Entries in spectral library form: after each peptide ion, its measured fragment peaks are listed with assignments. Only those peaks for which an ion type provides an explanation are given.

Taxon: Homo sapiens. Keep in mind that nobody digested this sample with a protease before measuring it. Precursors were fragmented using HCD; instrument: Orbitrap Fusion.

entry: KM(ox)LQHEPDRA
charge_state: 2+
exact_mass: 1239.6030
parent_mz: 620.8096
peakList:
  - productMz: 86.096
    i: 2
    ann: "L/I immonium"
  - productMz: 101.107
    i: 3
    ann: "a1+"
  - productMz: 110.071
    i: 7
    ann: "H immonium"
  - productMz: 212.139
    i: 11
    ann: "b2-CH4SO+"
  - productMz: 229.130
    i: 4
    ann: "y2-NH3+"
  - productMz: 239.114
    i: 3
    ann: "HE-CO internal"
  - productMz: 246.156
    i: 22
    ann: "y2+"
  - productMz: 249.098
    i: 7
    ann: "HE-H2O internal"
  - productMz: 267.108
    i: 7
    ann: "HE internal"
  - productMz: 276.137
    i: 4
    ann: "b2+"
  - productMz: 325.223
    i: 3
    ann: "b3-CH4SO+"
  - productMz: 344.155
    i: 3
    ann: "y3-NH3+"
  - productMz: 362.672
    i: 7
    ann: "y6++"
  - productMz: 395.168
    i: 3
    ann: "QHE internal"
  - productMz: 417.696
    i: 3
    ann: "y7-H2O++"
  - productMz: 441.209
    i: 6
    ann: "y4-NH3+"
  - productMz: 458.235
    i: 47
    ann: "y4+"
  - productMz: 483.244
    i: 6
    ann: "y8++"
  - productMz: 508.250
    i: 2
    ann: "LQHE internal"
  - productMz: 524.762
    i: 11
    ann: "y9-CH4SO++"
  - productMz: 556.761
    i: 12
    ann: "y9++"
  - productMz: 569.268
    i: 4
    ann: "y5-H2O+"
  - productMz: 576.285
    i: 3
    ann: "b9++"
  - productMz: 587.278
    i: 20
    ann: "y5+"
  - productMz: 588.810
    i: 100
    ann: "prec-CH4SO++"
  - productMz: 590.339
    i: 3
    ann: "b5-CH4SO+"
  - productMz: 611.806
    i: 4
    ann: "prec-H2O++"
  - productMz: 612.297
    i: 11
    ann: "prec-NH3++"
  - productMz: 654.341
    i: 2
    ann: "b5+"
  - productMz: 707.312
    i: 3
    ann: "y6-NH3+"
  - productMz: 719.382
    i: 7
    ann: "b6-CH4SO+"
  - productMz: 724.336
    i: 39
    ann: "y6+"
  - productMz: 783.379
    i: 7
    ann: "b6+"
  - productMz: 834.387
    i: 3
    ann: "y7-H2O+"
  - productMz: 835.371
    i: 6
    ann: "y7-NH3+"
  - productMz: 852.396
    i: 13
    ann: "y7+"
  - productMz: 931.462
    i: 4
    ann: "b8-CH4SO+"
  - productMz: 965.478
    i: 26
    ann: "y8+"
  - productMz: 995.460
    i: 4
    ann: "b8+"
  - productMz: 1048.516
    i: 12
    ann: "y9-CH4SO+"
  - productMz: 1112.517
    i: 4
    ann: "y9+"
Reliability: 99%